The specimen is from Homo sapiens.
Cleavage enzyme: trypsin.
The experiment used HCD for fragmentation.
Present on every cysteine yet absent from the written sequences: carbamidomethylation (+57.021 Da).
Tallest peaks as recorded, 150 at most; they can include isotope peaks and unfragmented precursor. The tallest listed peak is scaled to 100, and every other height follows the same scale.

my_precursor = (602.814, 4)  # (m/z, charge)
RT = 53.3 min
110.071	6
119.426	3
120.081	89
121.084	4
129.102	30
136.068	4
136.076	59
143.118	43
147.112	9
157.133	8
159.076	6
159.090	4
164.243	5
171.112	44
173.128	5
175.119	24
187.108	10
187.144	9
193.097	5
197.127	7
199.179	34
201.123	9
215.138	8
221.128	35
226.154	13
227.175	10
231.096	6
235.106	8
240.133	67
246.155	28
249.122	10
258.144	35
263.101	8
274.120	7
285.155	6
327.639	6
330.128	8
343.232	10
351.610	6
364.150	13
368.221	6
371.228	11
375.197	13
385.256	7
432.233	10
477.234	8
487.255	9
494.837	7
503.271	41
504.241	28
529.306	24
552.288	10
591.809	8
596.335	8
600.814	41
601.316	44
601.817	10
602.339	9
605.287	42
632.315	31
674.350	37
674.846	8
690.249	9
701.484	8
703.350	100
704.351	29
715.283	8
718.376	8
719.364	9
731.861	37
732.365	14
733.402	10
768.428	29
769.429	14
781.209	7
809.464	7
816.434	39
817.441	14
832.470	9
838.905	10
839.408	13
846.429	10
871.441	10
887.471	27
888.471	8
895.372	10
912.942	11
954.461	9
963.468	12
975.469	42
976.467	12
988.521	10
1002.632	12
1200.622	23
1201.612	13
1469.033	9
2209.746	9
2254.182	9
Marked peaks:
| m/z | ion |
|---|---|
| 175.12 | y1 |
| 246.16 | y2 |
| 375.20 | y3 |
| 504.24 | y4 |
| 605.29 | y5 |
| 718.38 | y6 |
| 846.43 | y7 |
| 975.47 | y8 |
| 552.29 | y9++ |
| 1200.62 | y10 |
| 600.81 | y10++ |
| 674.35 | y11++ |
| 731.86 | y12++ |
| 838.91 | y14++ |
| 258.14 | b3 |
| 371.23 | b4 |
| 591.81 | y10-H2O++ |
| 954.46 | y16-NH3++ |
| 240.13 | b3-H2O |
| 343.23 | a4 |
| 330.13 | int. DVD |
| 364.15 | int. TFD |
| 477.23 | int. ITFD |
| 596.34 | int. PKEQL |
| 120.08 | immonium F |
| 121.08 | immonium F iso1 |
| 601.32 | y10++ iso1 |
| 601.82 | y10++ iso2 |
| 674.85 | y11++ iso1 |
| 732.37 | y12++ iso1 |
| 839.41 | y14++ iso1 |
| 976.47 | y8 iso1 |
Candidate: GSLIITFDVDFPKEQLTEEAR
P(correct): 99%
Molecular formula: C108H170N26O36 | Calculated mass: 2407.2271 Da | Species: Homo sapiens | Residues whose order the peaks leave open: G1-L3, I5-F7, D8-V9